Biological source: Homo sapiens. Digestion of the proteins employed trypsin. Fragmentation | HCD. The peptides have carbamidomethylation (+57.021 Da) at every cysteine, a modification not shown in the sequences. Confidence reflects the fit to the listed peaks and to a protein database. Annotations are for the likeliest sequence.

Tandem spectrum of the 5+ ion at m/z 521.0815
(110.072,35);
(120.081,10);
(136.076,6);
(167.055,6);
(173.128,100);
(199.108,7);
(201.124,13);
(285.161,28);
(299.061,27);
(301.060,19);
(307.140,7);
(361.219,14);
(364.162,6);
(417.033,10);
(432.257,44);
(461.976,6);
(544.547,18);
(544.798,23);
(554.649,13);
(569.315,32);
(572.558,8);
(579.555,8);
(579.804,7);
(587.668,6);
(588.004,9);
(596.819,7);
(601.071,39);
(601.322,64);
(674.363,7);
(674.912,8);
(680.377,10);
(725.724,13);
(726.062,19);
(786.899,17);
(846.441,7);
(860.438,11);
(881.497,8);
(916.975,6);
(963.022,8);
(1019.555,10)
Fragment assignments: y3 at 361.219, y4 at 432.257, y5 at 569.315, y5++ at 285.161, y14+++ at 554.649, y15+++ at 587.668, y17++ at 1019.555, y18+++ at 725.724, b2 at 201.124, a2 at 173.128, internal PEH at 364.162, imm(H) at 110.072, imm(F) at 120.081, imm(Y) at 136.076, y15+++ M+1 at 588.004, y18+++ M+1 at 726.062
Best match: SLPEHNYVVLRYLMGFLHAVSR [90%]
Modified residues: none
Calculated monoisotopic mass: 2600.3686 Da
Mass error: +1.0 ppm
Intensity explained: 51%